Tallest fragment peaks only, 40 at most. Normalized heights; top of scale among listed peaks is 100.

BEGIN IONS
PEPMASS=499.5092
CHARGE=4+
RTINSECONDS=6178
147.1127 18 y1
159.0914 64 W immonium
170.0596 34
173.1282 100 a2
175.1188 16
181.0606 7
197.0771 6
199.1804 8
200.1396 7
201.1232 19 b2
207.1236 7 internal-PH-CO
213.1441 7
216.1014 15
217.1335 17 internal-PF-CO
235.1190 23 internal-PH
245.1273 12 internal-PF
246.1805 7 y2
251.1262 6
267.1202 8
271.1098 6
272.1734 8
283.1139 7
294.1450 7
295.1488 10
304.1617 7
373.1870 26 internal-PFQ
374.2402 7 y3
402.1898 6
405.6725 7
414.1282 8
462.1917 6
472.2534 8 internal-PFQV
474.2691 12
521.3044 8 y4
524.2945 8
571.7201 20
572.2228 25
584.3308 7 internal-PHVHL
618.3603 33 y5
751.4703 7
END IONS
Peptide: SLWEDYPHVHLPFQVK
Posterior probability: 90%
Calculated mass: 1994.0050 Da
Precursor mass error: +1.3 ppm
Bond coverage: 6 of 15
Precursor neutral mass: 1994.008 Da

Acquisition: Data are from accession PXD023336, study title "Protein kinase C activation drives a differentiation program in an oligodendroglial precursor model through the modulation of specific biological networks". Source species: Homo sapiens. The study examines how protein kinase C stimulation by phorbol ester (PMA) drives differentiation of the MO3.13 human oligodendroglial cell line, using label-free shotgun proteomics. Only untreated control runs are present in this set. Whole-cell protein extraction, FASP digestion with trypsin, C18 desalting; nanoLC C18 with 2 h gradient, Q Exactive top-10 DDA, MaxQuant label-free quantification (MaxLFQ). The sample: strain: MO3.13 oligodendroglial cell line; material: cells; treatment: untreated control; medium: DMEM high glucose with 10% FBS. Digestion of the proteins employed trypsin. Setup: Q Exactive, HCD.